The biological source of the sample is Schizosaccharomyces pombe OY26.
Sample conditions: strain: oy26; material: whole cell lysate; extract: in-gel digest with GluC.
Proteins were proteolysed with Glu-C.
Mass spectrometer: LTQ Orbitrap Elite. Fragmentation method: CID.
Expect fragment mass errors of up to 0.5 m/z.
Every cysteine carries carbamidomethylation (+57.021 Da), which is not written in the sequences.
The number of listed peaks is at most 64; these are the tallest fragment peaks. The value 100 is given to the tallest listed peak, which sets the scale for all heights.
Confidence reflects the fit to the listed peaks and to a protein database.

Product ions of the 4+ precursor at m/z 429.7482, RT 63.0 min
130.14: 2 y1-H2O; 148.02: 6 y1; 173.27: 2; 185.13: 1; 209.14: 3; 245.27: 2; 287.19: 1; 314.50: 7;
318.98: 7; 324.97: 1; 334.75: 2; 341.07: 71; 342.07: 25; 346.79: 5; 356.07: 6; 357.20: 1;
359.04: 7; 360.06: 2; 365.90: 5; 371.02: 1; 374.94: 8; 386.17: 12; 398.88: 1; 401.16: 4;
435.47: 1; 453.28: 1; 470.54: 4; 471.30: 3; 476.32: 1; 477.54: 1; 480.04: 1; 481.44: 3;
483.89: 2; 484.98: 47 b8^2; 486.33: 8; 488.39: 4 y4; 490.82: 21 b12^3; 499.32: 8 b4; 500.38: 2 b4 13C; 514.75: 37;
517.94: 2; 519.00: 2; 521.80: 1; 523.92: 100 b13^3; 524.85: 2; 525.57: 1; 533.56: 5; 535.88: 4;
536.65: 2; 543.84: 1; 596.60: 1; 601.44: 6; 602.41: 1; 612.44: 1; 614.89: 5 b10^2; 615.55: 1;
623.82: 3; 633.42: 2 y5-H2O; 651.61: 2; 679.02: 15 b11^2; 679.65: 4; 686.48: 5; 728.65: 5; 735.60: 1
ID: VQRDIKEVPYKIVE (confidence 99%)
Modifications: none | Molecular formula: C78H130N20O23 | Theoretical neutral mass: 1714.9618 Da | Backbone bonds with an ion: 6 of 13 | Taxon: Schizosaccharomyces pombe | Neutral mass: 1714.964 Da